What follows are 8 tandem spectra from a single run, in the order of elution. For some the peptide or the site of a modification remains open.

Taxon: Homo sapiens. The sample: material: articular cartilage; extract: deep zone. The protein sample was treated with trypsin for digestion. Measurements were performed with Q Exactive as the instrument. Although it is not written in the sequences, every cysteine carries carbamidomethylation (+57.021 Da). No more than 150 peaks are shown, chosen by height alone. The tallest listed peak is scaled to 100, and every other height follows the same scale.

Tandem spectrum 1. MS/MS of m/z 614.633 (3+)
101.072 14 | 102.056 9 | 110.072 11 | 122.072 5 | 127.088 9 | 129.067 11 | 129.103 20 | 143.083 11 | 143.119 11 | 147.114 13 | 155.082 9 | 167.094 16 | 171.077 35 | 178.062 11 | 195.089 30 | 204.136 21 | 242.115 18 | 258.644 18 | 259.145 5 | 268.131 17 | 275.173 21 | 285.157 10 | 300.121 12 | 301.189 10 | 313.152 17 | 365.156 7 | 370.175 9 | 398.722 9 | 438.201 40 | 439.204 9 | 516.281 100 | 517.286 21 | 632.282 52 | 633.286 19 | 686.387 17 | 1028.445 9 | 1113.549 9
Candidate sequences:
1. GHP(ox)GPP(ox)GPP(ox)GEQGLP(ox)GAAGK (confidence 0.65)
Annotation: 147.11 y1 +K, 204.14 y2 +G, 275.17 y3 +A, 516.28 y6 +P(ox)GA, 258.64 y6++, 686.39 y8 +GL, 195.09 b2 +GH, 365.16 b4 +P(ox)G, 632.28 b7 +PP(ox)G, 1028.45 b11, 129.10 y1-H2O, 167.09 a2, 127.09 GP-CO internal, 129.07 GA internal, 143.08 AA internal, 155.08 GP internal, 171.08 P(ox)G internal, 242.12 P(ox)GA internal, 268.13 P(ox)GP internal, 300.12 P(ox)GE internal, 313.15 P(ox)GAA internal, 370.18 P(ox)GAAG internal, 438.20 P(ox)GPP(ox)G internal, 101.07 immonium Q, 102.06 immonium E, 110.07 immonium H, 259.15 y6++ M+1, 439.20 P(ox)GPP(ox)G internal M+1, 517.29 y6 M+1, 633.29 b7 M+1

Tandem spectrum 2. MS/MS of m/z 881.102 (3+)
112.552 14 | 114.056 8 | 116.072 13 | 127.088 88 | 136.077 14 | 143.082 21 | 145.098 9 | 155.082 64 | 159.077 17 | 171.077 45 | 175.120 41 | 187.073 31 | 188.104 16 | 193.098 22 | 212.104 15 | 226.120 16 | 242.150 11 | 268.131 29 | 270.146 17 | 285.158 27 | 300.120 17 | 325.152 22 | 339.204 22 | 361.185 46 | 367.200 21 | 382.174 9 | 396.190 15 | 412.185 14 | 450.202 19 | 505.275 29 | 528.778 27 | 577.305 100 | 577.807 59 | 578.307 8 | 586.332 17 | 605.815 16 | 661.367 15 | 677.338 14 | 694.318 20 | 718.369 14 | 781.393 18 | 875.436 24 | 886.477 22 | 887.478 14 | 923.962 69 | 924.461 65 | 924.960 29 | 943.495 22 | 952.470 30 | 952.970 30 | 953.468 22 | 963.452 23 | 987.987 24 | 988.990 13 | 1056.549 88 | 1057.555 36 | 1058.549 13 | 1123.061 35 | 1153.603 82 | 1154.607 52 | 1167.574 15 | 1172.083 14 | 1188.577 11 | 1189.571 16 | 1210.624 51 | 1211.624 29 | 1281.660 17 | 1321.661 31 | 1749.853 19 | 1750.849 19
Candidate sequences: unknown

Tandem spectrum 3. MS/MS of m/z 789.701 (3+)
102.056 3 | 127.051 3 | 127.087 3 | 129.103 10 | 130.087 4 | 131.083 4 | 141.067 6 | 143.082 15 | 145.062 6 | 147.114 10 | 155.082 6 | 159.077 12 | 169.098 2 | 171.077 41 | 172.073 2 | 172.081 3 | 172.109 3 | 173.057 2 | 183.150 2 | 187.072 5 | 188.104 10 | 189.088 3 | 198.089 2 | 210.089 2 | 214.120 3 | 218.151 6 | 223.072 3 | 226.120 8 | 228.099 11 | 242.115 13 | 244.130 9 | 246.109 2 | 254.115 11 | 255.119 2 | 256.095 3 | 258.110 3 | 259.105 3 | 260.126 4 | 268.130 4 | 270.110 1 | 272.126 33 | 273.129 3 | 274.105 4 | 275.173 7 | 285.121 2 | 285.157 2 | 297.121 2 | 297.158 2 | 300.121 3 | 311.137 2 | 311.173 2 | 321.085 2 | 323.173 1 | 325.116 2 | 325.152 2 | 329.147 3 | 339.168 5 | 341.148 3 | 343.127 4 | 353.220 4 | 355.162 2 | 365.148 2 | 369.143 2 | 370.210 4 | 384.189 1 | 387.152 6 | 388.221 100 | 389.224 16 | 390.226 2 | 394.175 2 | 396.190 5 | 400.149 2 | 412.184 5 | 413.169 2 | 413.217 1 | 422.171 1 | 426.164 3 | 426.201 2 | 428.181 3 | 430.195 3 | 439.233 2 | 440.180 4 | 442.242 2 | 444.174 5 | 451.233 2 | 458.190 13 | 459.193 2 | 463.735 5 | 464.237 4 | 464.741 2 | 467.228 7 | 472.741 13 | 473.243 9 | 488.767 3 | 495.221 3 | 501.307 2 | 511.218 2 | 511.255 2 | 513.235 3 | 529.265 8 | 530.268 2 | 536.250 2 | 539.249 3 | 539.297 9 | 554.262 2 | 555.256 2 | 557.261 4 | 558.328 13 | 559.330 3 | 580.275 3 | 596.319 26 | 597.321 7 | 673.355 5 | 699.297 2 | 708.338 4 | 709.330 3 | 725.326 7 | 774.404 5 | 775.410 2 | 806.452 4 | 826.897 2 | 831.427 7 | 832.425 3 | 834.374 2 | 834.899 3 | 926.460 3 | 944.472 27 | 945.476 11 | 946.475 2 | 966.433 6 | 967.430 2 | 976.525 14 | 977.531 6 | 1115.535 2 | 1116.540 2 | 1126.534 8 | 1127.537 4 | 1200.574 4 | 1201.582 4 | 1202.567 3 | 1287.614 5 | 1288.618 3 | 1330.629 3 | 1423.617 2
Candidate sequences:
1. GEP(ox)GTPGSP(ox)GPAGASGNP(ox)GTDGIP(ox)GAK (confidence 0.60)
2. GEP(ox)GTP(ox)GSPGPAGASGNP(ox)GTDGIP(ox)GAK (confidence 0.05)
Annotation, taking the likeliest candidate: 147.11 y1 +K, 218.15 y2 +A, 275.17 y3 +G, 388.22 y4 +P(ox), 501.31 y5 +I, 558.33 y6 +G, 673.36 y7 +D, 774.40 y8 +T, 831.43 y9 +G, 944.47 y10 +P(ox), 472.74 y10++, 1115.54 y12 +GN, 1202.57 y13 +S, 1330.63 y15 +GA, 834.90 y19++, 187.07 b2 +GE, 300.12 b3 +P(ox), 458.19 b5 +GT, 699.30 b8 +PGS, 1423.62 b17, 129.10 y1-H2O, 130.09 y1-NH3, 370.21 y4-H2O, 926.46 y10-H2O, 463.74 y10-H2O++, 440.18 b5-H2O, 159.08 a2, 272.13 a3, 430.20 a5, 127.05 GS-H2O internal, 127.09 PG-CO internal, 143.08 P(ox)G-CO internal, 145.06 GS internal, 155.08 PG internal, 169.10 PA internal, 171.08 P(ox)G internal, 172.07 GN internal, 173.06 DG internal, 226.12 GPA internal, 228.10 NP(ox) internal, 242.12 PGS internal, 256.10 GTD-H2O internal, 258.11 GSP(ox) internal, 259.11 SGN internal, 268.13 P(ox)GP internal, 274.11 GTD internal, 285.12 GNP(ox) internal, 297.16 PAGA internal, 339.17 P(ox)GPA internal, 355.16 PGSP(ox) internal, 384.19 PAGAS internal, 387.15 P(ox)GTD internal, 396.19 P(ox)GPAG internal, 412.18 PGSP(ox)G internal, 426.20 P(ox)GTPG internal, 444.17 P(ox)GTDG internal, 467.23 P(ox)GPAGA internal, 513.24 P(ox)GTPGS internal, 557.26 P(ox)GTDGI internal, 102.06 immonium E, 172.08 P(ox)G internal M+1, 273.13 a3 M+1, 389.22 y4 M+1, 390.23 y4 M+2, 459.19 b5 M+1, 464.24 y10-H2O++ M+1, 464.74 y10-H2O++ M+2, 473.24 y10++ M+1, 559.33 y6 M+1, 775.41 y8 M+1, 832.43 y9 M+1, 945.48 y10 M+1, 946.48 y10 M+2, 1116.54 y12 M+1

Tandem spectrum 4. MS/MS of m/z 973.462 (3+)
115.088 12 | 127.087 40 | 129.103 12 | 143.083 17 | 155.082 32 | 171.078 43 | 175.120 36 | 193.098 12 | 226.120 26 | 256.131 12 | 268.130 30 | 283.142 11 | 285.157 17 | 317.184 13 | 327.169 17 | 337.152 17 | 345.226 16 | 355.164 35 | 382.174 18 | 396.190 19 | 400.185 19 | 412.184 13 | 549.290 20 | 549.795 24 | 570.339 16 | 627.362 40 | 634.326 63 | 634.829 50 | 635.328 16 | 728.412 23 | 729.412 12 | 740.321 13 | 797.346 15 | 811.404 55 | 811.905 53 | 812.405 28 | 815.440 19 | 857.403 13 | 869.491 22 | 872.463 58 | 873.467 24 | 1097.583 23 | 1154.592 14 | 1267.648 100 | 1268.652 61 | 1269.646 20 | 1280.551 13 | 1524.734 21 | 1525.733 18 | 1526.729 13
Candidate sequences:
1. GPTGSP(ox)GTSGPP(ox)GSAGPP(ox)GSP(ox)GPQGSTGPQGIR (confidence 0.35)
Annotation: 175.12 y1 +R, 345.23 y3 +GI, 570.34 y5 +PQ, 627.36 y6 +G, 728.41 y7 +T, 815.44 y8 +S, 872.46 y9 +G, 1097.58 y11 +PQ, 549.29 y11++, 1154.59 y12 +G, 1267.65 y13 +P(ox), 634.33 y13++, 1524.73 y16 +P(ox)GS, 811.40 y17++ +P, 155.08 b2 +GP, 256.13 b3 +T, 400.19 b5 +GS, 382.17 b5-H2O, 740.32 b9-H2O, 797.35 b10-H2O, 127.09 a2, 143.08 P(ox)G-CO internal, 171.08 P(ox)G internal, 226.12 PQ internal, 268.13 GPP(ox) internal, 283.14 GPQ internal, 355.16 SGPP(ox) internal, 396.19 P(ox)GPQ internal, 549.80 y11++ M+1, 634.83 y13++ M+1, 635.33 y13++ M+2, 729.41 y7 M+1, 811.91 y17++ M+1, 812.41 y17++ M+2, 873.47 y9 M+1, 1268.65 y13 M+1, 1269.65 y13 M+2, 1525.73 y16 M+1, 1526.73 y16 M+2

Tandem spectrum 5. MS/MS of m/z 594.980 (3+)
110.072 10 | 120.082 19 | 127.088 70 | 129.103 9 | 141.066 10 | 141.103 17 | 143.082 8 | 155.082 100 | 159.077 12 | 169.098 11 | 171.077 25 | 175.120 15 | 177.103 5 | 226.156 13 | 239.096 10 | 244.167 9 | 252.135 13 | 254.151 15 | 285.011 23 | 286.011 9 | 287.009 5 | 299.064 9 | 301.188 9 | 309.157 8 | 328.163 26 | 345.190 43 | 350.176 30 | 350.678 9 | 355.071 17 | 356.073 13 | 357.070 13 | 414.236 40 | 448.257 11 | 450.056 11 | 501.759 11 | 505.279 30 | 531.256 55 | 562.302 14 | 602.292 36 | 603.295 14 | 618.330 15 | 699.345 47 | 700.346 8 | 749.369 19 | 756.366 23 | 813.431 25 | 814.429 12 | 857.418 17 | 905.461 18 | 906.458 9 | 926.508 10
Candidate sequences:
1. GPPGPVGPPGLTGPAGEP(ox)GR (confidence 0.75)
Annotation: 175.12 y1 +R, 345.19 y3 +P(ox)G, 531.26 y5 +GE, 602.29 y6 +A, 699.35 y7 +P, 350.18 y7++, 756.37 y8 +G, 857.42 y9 +T, 155.08 b2 +GP, 252.14 b3 +P, 309.16 b4 +G, 505.28 b6 +PV, 562.30 b7 +G, 813.43 b10 +PPG, 926.51 b11 +L, 328.16 y3-NH3, 127.09 a2, 141.07 TG-H2O internal, 141.10 PA-CO internal, 143.08 P(ox)G-CO internal, 159.08 TG internal, 169.10 PA internal, 171.08 P(ox)G internal, 254.15 GPV internal, 448.26 PPGPV internal, 350.68 y7++ M+1, 603.30 y6 M+1, 700.35 y7 M+1, 814.43 b10 M+1

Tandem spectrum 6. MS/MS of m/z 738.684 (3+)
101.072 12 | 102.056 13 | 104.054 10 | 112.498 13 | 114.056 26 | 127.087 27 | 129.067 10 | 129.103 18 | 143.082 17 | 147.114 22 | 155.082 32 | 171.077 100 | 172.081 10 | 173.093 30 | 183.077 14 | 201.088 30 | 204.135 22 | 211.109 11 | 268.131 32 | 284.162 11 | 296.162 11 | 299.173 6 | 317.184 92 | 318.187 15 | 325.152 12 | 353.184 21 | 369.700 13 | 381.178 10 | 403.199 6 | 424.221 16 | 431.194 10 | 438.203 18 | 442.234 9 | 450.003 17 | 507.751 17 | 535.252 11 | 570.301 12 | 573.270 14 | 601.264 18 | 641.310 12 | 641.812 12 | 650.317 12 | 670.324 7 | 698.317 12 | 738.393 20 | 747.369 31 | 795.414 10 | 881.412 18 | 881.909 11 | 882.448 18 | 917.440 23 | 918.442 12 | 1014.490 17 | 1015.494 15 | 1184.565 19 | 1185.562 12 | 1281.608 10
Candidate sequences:
1. EALGAVGM(ox)MGPP(ox)GPP(ox)GPP(ox)GYP(ox)GK (confidence 0.40)
2. EALGAVGMM(ox)GPP(ox)GPP(ox)GPP(ox)GYP(ox)GK (confidence 0.30)
Annotation, taking the likeliest candidate: 147.11 y1 +K, 204.14 y2 +G, 317.18 y3 +P(ox), 650.32 y6 +P(ox)GY, 747.37 y7 +P, 917.44 y9 +P(ox)G, 1014.49 y10 +P, 507.75 y10++, 1184.57 y12 +P(ox)G, 1281.61 y13 +P, 641.31 y13++, 201.09 b2 +EA, 442.23 b5 +LGA, 129.10 y1-H2O, 299.17 y3-H2O, 183.08 b2-H2O, 296.16 b3-H2O, 353.18 b4-H2O, 424.22 b5-H2O, 102.06 a1, 173.09 a2, 101.07 GA-CO internal, 127.09 GP-CO internal, 129.07 GA internal, 143.08 P(ox)G-CO internal, 155.08 GP internal, 171.08 P(ox)G internal, 211.11 PP(ox) internal, 268.13 GPP(ox) internal, 325.15 GPP(ox)G internal, 381.18 P(ox)GPP(ox) internal, 431.19 PP(ox)GY internal, 438.20 P(ox)GPP(ox)G internal, 535.25 PP(ox)GPP(ox)G internal, 601.26 P(ox)GPP(ox)GY internal, 104.05 immonium M, 172.08 P(ox)G internal M+1, 318.19 y3 M+1, 641.81 y13++ M+1, 918.44 y9 M+1, 1015.49 y10 M+1, 1185.56 y12 M+1

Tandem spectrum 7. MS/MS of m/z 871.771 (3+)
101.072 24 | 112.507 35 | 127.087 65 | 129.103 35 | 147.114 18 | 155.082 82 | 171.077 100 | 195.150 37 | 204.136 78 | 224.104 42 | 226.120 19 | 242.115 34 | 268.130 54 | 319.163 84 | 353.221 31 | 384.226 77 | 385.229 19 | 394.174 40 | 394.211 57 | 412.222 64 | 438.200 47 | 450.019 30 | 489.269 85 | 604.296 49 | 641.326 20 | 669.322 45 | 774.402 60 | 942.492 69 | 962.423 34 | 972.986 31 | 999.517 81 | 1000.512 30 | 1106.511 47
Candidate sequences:
1. GPSGLP(ox)GSP(ox)GPP(ox)GPP(ox)GIQGPAGLDGLDGK (confidence 0.30)
Annotation: 147.11 y1 +K, 204.14 y2 +G, 319.16 y3 +D, 489.27 y5 +GL, 604.30 y6 +D, 774.40 y8 +GL, 942.49 y10 +PA, 999.52 y11 +G, 972.99 y21++, 155.08 b2 +GP, 242.12 b3 +S, 412.22 b5 +GL, 669.32 b8 +P(ox)GS, 1106.51 b13, 129.10 y1-H2O, 224.10 b3-H2O, 394.21 b5-H2O, 127.09 a2, 384.23 a5, 641.33 a8, 171.08 P(ox)G internal, 226.12 GPA internal, 268.13 P(ox)GP internal, 438.20 P(ox)GPP(ox)G internal, 101.07 immonium Q, 385.23 a5 M+1, 1000.51 y11 M+1

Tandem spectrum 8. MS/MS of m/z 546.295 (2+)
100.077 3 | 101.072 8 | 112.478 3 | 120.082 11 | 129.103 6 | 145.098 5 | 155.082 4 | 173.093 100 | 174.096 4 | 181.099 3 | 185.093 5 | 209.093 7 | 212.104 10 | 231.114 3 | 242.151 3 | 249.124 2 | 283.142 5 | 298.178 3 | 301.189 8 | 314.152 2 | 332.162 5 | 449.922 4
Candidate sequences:
1. ATGVFTTLQPG (confidence 0.35)
Annotation: 173.09 b2 +AT, 283.14 y3-H2O, 155.08 b2-H2O, 212.10 b3-H2O, 145.10 a2, 231.11 FT-H2O internal, 242.15 LQ internal, 249.12 FT internal, 101.07 immonium Q, 120.08 immonium F, 174.10 b2 M+1